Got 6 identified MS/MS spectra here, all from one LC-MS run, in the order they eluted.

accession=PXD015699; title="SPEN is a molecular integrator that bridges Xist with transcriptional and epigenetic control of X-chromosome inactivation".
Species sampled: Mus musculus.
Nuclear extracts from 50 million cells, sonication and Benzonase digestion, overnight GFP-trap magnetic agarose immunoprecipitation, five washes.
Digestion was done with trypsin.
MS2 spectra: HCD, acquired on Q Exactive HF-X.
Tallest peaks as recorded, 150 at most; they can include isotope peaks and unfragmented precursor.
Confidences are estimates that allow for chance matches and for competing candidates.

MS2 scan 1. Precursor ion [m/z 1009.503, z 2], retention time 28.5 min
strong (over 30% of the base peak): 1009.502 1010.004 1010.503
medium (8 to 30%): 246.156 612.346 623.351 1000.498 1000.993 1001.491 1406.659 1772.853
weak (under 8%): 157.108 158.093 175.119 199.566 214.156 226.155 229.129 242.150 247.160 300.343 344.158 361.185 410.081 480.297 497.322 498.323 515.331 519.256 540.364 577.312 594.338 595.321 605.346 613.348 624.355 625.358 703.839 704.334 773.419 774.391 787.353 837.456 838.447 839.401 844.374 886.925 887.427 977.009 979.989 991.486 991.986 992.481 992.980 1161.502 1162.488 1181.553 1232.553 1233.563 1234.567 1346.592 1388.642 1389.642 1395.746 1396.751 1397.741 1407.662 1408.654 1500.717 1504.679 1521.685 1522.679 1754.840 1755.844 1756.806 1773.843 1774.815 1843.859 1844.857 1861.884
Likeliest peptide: QIVRDPGAHSLGHMGTDAR
Confidence: confident, 99%
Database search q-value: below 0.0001; Protein's organism: Mus musculus; Neutral mass: 2016.991 Da
Explained peaks: 157.108: y1-H2O | 158.093: y1-NH3 | 175.119: y1 | 214.156: a2 | 229.129: y2-NH3 | 242.150: b2 | 246.156: y2 | 247.160: y2+i | 344.158: y3-NH3 | 361.185: y3 | 480.297: b4-NH3 | 497.322: b4 | 498.323: b4+i | 519.256: y5 | 594.338: b5-H2O | 595.321: b5-NH3 | 612.346: b5 | 613.348: b5+i | 703.839: y14^2 | 704.334: y14^2+i | 787.353: y7 | 837.456: b8 | 839.401: y16^2 | 844.374: y8 | 886.925: b17^2 | 887.427: b17^2+i | 1000.498: p-H2O^2 | 1000.993: p-NH3^2 | 1001.491: p-NH3^2+i | 1009.502: p^2 | 1010.004: p^2+i | 1010.503: p^2+2i | 1181.553: y11 | 1388.642: y14-H2O | 1389.642: y14-NH3 | 1406.659: y14 | 1407.662: y14+i | 1408.654: y14+2i | 1504.679: y15-NH3 | 1521.685: y15 | 1522.679: y15+i | 1754.840: b17-H2O | 1755.844: b17-NH3 | 1772.853: b17 | 1773.843: b17+i

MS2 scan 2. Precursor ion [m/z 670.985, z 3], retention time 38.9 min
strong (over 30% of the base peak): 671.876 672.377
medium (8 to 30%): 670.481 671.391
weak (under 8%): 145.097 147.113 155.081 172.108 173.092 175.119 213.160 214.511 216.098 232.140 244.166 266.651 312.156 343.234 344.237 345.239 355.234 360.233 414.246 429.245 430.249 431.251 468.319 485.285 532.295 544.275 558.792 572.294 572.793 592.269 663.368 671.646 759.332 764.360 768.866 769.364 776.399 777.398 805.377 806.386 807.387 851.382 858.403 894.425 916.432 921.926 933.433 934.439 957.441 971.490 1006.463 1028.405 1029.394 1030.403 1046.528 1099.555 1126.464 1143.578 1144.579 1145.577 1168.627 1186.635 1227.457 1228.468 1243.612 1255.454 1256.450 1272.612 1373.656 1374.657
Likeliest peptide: TANTSYTEPIQHSEFSAK
Confidence: confident, 99%
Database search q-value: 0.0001; Protein's organism: Mus musculus; Neutral mass: 2009.933 Da
Explained peaks: 145.097: a2 | 147.113: y1 | 155.081: b2-H2O | 173.092: b2 | 572.294: y10^2 | 572.793: y10^2+i | 768.866: y13^2 | 769.364: y13^2+i | 805.377: y7 | 806.386: y7+i | 916.432: y8-NH3 | 933.433: y8 | 934.439: y8+i | 1046.528: y9 | 1143.578: y10 | 1144.579: y10+i | 1145.577: y10+2i | 1272.612: y11 | 1373.656: y12 | 1374.657: y12+i
Likely also present: LLQLVEDRGSGR (2+, m/z 671.88): 175.119: y1 | 232.140: y2 | 355.234: b3 | 468.319: b4 | 532.295: y5 | 1168.627: b11

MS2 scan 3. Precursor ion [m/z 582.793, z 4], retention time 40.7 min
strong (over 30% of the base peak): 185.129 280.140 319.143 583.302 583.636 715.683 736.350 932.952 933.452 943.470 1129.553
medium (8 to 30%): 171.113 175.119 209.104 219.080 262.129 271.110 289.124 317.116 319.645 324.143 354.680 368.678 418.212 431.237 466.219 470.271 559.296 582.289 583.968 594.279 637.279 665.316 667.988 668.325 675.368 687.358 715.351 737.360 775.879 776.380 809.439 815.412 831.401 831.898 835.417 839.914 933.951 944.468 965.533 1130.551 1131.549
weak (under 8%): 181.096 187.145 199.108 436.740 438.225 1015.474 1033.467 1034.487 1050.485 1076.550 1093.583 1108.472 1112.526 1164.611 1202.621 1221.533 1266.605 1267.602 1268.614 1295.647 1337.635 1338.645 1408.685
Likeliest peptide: AIAAHWQAAAAHWQQQQQQR
Confidence: confident, 99%
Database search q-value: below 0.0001; Protein's organism: Mus musculus; Neutral mass: 2327.143 Da
Explained peaks: 175.119: y1 | 185.129: b2 | 209.104: internal-AH | 280.140: internal-AAH | 431.237: y3 | 466.219: internal-AAHW | 559.296: y4 | 667.988: y16^3 | 668.325: y16^3+i | 687.358: y5 | 715.351: y18^3 | 715.683: y18^3+i | 775.879: y13^2 | 776.380: y13^2+i | 815.412: y6 | 831.401: y14-NH3^2 | 831.898: y14-NH3^2+i | 839.914: y14^2 | 932.952: y15^2 | 933.452: y15^2+i | 933.951: y15^2+2i | 943.470: y7 | 944.468: y7+i | 1112.526: y8-NH3 | 1129.553: y8 | 1130.551: y8+i | 1131.549: y8+2i | 1266.605: y9 | 1267.602: y9+i | 1268.614: y9+2i | 1337.635: y10 | 1338.645: y10+i | 1408.685: y11

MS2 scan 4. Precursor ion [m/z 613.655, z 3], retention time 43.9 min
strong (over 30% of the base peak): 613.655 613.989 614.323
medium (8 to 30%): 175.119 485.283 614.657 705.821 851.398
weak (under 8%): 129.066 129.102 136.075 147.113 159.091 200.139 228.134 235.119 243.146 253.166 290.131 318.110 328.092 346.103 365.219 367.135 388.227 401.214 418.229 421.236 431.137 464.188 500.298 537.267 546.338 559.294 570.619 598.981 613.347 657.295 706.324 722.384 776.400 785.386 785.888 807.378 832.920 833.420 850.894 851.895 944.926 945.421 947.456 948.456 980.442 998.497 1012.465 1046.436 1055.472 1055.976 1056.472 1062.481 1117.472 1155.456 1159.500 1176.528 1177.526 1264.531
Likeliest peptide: LRETGQRFESFLAER
Confidence: fairly confident, 90%
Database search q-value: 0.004; Protein's organism: Mus musculus; Neutral mass: 1837.943 Da
Explained peaks: 175.119: y1 | 253.166: b2-NH3 | 421.236: b7^2 | 559.294: b9^2 | 613.655: p^3 | 613.989: p^3+i | 614.323: p^3+2i | 614.657: p^3+3i | 722.384: y6 | 785.386: y13^2 | 785.888: y13^2+i | 832.920: b14^2 | 833.420: b14^2+i | 998.497: y8

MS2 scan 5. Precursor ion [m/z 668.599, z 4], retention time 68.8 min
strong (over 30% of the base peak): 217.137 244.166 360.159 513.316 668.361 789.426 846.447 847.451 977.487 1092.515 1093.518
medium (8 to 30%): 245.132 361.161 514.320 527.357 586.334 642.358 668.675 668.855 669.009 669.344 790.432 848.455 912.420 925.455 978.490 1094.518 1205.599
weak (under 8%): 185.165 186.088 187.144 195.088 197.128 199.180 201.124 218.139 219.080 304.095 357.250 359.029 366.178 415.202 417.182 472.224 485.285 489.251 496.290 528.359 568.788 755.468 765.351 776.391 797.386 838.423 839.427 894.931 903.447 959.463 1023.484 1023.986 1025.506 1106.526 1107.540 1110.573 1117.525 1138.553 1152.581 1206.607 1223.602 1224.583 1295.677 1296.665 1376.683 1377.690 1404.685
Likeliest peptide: LQGHDVDFLITHPEEGQEVGLLPK
Confidence: fairly confident, 90%
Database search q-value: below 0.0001; Neutral mass: 2670.367 Da
Explained peaks: 244.166: y2 | 357.250: y3 | 527.357: y5 | 528.359: y5+i | 755.468: y7 | 765.351: b7 | 894.931: b16^2 | 912.420: b8 | 1023.484: b18^2 | 1023.986: b18^2+i | 1025.506: b9 | 1092.515: b20-H2O^2 | 1205.599: b22-H2O^2 | 1295.677: y12

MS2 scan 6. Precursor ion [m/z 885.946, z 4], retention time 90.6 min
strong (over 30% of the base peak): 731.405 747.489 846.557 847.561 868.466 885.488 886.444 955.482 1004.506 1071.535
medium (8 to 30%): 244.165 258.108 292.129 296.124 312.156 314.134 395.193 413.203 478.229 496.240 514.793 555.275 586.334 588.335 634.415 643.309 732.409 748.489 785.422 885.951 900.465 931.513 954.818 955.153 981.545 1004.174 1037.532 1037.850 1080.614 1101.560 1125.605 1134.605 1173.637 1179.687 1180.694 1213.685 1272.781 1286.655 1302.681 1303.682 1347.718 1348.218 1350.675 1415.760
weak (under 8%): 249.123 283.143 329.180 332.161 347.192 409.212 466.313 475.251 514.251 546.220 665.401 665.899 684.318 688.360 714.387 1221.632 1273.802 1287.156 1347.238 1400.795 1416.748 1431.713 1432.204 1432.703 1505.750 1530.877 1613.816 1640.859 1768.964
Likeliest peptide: ESLTTFYQEQIQERDEKIEELETLLQEAK
Confidence: fairly confident, 90%
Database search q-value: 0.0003; Protein's organism: Mus musculus; Neutral mass: 3539.755 Da
Explained peaks: 312.156: b3-H2O | 329.180: y3-H2O | 347.192: y3 | 413.203: b4-H2O | 475.251: y4 | 514.251: b5-H2O | 588.335: y5 | 885.951: p^4 | 900.465: y22^3 | 931.513: y8 | 954.818: y23^3 | 955.153: y23^3+i | 955.482: y23^3+2i | 1037.532: y25^3 | 1173.637: y10 | 1221.632: y20^2 | 1302.681: y11 | 1303.682: y11+i | 1415.760: y12 | 1431.713: y23^2 | 1432.204: y23^2+i | 1432.703: y23^2+2i